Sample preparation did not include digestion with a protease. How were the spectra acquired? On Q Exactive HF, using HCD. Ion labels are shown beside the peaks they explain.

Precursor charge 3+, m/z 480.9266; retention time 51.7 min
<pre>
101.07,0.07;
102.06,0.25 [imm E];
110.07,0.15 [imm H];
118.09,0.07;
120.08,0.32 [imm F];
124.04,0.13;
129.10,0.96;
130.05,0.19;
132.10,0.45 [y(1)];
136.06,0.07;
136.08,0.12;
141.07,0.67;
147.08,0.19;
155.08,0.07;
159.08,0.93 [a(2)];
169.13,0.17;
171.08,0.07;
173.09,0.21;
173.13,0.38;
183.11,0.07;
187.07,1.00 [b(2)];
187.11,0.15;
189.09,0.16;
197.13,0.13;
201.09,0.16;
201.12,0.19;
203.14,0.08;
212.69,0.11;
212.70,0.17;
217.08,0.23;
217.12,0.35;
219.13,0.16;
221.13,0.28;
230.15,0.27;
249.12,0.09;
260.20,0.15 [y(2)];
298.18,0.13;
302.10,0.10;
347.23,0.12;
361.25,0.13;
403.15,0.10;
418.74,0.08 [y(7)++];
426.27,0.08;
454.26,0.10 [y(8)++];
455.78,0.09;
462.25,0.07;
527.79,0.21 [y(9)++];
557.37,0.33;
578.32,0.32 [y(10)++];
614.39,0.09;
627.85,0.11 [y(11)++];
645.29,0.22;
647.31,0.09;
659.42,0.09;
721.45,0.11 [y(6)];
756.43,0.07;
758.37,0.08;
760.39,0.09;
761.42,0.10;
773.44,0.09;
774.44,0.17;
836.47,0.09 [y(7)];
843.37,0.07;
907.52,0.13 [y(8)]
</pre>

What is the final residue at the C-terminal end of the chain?
L/I, that is, leucine or isoleucine.

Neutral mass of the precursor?
First m/z − 1.00728, then × 3: 1439.758 Da.

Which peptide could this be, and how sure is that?
GEVTFADAHRPKL (prob. 99%)
Probable co-eluting peptide: GEDTPVTKL, charge 2, m/z 480.26; its peaks: b(3) 302.10, y(3) 361.25, b(4) 403.15, y(5) 557.37, y(7) 773.44